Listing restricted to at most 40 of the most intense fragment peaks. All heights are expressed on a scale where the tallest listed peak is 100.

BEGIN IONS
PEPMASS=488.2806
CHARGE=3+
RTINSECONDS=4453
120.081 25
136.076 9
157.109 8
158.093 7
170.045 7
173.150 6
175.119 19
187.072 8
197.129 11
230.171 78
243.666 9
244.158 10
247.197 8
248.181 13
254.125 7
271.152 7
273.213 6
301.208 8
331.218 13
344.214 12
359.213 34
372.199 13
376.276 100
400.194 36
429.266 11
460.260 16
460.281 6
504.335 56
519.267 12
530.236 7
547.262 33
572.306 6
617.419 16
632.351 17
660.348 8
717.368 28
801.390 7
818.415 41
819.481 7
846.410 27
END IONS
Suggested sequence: RNEFLGELQK(tmt) - firm
Modifications: a TMT 6/10/11-plex tag on K10
Theoretical neutral mass: 1461.8143 Da
Error: +3.9 ppm
Intensity explained: 70%
Cleavages seen: 8 of 9
Assignments: 120.081: imm(F), 187.072: internal GE, 230.171: whole tag, 244.158: y2-NH3^2+, 254.125: b2-NH3, 271.152: b2, 372.199: a3, 376.276: y1, 400.194: b3, 504.335: y2, 519.267: a4, 530.236: b4-NH3, 547.262: b4, 617.419: y3, 632.351: a5, 660.348: b5, 717.368: b6, 818.415: a7, 846.410: b7

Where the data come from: This one is from Mus musculus. Conditions of this sample: material: spinal cord, Triton X-100 insoluble fraction; extract: 0.5% Triton X-100 insoluble fraction. Enzyme: trypsin. What were the spectra measured on? Orbitrap Fusion Lumos.